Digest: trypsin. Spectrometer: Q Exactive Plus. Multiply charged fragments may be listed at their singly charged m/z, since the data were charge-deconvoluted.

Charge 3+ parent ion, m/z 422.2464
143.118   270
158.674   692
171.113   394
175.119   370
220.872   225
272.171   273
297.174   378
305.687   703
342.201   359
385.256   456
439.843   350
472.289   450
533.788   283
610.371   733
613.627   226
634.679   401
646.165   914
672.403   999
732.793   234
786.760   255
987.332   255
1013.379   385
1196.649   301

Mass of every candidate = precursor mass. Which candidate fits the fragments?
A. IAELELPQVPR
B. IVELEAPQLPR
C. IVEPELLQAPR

B (IVELEAPQLPR). Ion matches (b and y): 2 for A, 6 for B and 3 for C.

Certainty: 0.99
Assigned peaks: y1 (175.119); y2 (272.171); y5-17^2 (297.174); y5^2 (305.687); b3 (342.201); y3 (385.256); y5 (610.371)